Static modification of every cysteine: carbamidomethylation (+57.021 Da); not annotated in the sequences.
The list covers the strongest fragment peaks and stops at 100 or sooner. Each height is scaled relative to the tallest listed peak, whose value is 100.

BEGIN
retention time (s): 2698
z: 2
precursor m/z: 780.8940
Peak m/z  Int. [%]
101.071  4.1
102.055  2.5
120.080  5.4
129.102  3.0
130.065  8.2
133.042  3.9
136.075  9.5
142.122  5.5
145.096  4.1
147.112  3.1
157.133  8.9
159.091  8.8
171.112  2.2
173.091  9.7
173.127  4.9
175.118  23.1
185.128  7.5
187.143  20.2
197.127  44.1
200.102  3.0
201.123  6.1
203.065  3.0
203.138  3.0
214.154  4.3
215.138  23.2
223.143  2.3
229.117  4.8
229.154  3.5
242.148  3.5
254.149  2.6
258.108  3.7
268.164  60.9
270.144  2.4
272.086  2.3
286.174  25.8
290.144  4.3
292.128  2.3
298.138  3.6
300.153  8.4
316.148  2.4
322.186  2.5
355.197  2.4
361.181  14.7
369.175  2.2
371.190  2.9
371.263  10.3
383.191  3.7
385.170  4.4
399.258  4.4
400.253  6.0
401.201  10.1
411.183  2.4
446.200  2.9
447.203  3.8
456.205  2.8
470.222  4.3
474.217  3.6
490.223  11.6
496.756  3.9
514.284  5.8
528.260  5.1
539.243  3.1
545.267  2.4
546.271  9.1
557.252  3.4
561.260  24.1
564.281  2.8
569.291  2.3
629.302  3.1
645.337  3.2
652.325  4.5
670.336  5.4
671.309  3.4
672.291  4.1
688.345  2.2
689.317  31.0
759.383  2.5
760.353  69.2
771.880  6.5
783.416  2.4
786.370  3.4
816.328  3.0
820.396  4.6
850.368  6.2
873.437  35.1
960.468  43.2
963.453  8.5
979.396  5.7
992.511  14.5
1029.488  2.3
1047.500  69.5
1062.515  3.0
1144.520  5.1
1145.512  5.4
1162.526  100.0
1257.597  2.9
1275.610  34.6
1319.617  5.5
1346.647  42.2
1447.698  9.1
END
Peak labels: 101.071 = imm. Q, 102.055 = imm. E, 145.096 = int(TA-28), 157.133 = int(AL-28), 173.091 = int(TA), 173.127 = int(SL-28), 175.118 = y1, 185.128 = int(AL), 187.143 = a2, 197.127 = b2-18, 200.102 = int(AQ), 201.123 = int(SL), 203.065 = int(DS), 215.138 = b2, 229.117 = int(LD), 268.164 = b3-18, 286.174 = b3, 290.144 = y2, 298.138 = int(LDS-18), 300.153 = int(ALD), 316.148 = int(LDS), 361.181 = y3, 371.263 = a4, 399.258 = b4, 401.201 = int(TALD), 490.223 = y4, 514.284 = b5, 561.260 = y5, 629.302 = y12-18^2+, 670.336 = b7-18, 671.309 = y6-18, 672.291 = y6-17, 688.345 = b7, 689.317 = y6, 760.353 = y7, 771.880 = p-18^2+, 783.416 = b8-18, 873.437 = y8, 960.468 = y9, 1029.488 = y10-18, 1047.500 = y10, 1144.520 = y11-18, 1162.526 = y11, 1257.597 = y12-18, 1275.610 = y12, 1346.647 = y13, 1447.698 = y14
Proposed sequence: ITALDSSLAQAEADR
Est. probability: 99%
Other possibilities: nothing close
Modifications: none | Error: -3.6 ppm | Share of listed intensity explained: 79% | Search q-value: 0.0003 | Residues the ladder does not order: none

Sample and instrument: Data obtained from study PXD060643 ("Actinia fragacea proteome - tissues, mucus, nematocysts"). Derived from Actinia fragacea. Conditions of this sample: extract: SDT buffer protein extract, trypsin digest. Protein cleavage by trypsin. The spectra were recorded on Q Exactive HF.